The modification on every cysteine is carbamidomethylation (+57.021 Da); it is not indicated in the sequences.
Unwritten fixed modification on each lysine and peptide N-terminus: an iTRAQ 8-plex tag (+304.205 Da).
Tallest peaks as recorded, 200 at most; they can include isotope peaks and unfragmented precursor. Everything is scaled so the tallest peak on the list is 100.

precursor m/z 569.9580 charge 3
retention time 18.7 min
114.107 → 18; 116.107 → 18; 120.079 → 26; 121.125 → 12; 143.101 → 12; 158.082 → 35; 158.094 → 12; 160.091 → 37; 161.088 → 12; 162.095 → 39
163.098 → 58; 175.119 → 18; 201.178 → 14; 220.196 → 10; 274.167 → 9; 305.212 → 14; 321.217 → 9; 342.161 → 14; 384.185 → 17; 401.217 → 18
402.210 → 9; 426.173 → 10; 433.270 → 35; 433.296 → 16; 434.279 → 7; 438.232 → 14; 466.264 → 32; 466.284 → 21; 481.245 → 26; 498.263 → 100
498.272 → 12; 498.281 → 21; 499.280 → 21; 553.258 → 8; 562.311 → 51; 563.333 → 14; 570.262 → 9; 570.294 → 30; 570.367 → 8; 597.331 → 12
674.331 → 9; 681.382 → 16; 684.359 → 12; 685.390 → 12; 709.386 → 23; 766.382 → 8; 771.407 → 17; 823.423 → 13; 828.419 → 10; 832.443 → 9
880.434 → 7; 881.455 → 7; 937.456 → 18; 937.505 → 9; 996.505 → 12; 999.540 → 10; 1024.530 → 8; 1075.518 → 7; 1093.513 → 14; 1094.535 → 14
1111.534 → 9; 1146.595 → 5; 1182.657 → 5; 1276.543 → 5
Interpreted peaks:
mz,ion
114.107,reporter ion
116.107,reporter ion
158.094,y1-NH3
175.119,y1
305.212,intact tag
384.185,y3-NH3
401.217,y3
433.270,b1
481.245,y4-NH3
498.263,y4
562.311,b2
597.331,y5
681.382,a3
684.359,y6
709.386,b3
771.407,y7
823.423,b5
828.419,y8
880.434,b6
937.456,b7
1093.513,b9-H2O
1111.534,b9
Rank 1: QEFGGGGSSVPPER
Chance of being right: 99%
Formula: C66[13C]7H114N21[15N]O25
Cleavages seen: 11 of 13
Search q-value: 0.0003
Taxon: Felis catus
Order not fixed by the main ion series: P12-E13

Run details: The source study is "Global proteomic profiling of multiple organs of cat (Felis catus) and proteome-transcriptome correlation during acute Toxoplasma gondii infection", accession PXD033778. Source organism: Felis catus. Recorded for this sample: time: 7 days post-infection. Digest: trypsin. Spectrometer: TripleTOF 5600.